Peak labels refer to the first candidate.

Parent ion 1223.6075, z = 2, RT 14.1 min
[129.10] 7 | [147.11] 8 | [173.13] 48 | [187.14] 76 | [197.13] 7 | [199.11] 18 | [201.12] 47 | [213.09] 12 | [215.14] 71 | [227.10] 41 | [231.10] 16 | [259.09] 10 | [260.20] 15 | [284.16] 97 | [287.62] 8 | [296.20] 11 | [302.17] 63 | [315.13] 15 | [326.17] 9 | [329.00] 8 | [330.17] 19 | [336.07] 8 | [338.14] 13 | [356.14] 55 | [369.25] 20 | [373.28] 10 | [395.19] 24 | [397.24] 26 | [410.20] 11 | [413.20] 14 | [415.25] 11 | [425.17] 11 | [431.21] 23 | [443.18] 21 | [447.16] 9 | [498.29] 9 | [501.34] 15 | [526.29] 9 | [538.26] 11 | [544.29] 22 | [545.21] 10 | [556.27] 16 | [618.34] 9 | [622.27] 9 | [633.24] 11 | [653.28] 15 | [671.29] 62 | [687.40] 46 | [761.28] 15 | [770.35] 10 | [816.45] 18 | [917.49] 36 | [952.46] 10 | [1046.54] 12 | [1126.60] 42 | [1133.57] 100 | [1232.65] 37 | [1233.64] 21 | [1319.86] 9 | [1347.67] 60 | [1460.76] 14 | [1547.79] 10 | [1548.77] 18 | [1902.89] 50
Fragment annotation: {"y1-H2O": 129.10, "y1": 147.11, "LS-CO internal": 173.13, "a2": 187.14, "b2-H2O": 197.13, "EP-CO internal": 199.11, "LS internal": 201.12, "ET-H2O internal": 213.09, "b2": 215.14, "EP internal": 227.10, "ET internal": 231.10, "EE internal": 259.09, "y2": 260.20, "b3-H2O": 284.16, "b3": 302.17, "GEQ internal": 315.13, "SLE internal": 330.17, "EPE-H2O internal": 338.14, "EPE internal": 356.14, "y3": 373.28, "b4-H2O": 397.24, "b4": 415.25, "PEES internal": 443.18, "y4": 501.34, "b5-H2O": 526.29, "b5": 544.29, "PEESL internal": 556.27, "PEESLD internal": 671.29, "y6": 687.40, "y7": 816.45, "y8": 917.49, "y9": 1046.54, "y10": 1133.57, "y11": 1232.65, "y12": 1347.67, "y13": 1460.76, "y14": 1547.79, "y17": 1902.89}
Call: TLSLEPEESLDVSETEGEQILK
Match confidence: confident
Mods: none; Elemental formula: C104H172N24O43; Monoisotopic mass: 2445.2010 Da

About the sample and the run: The proteins had been digested by trypsin. MS used: Orbitrap Fusion Lumos.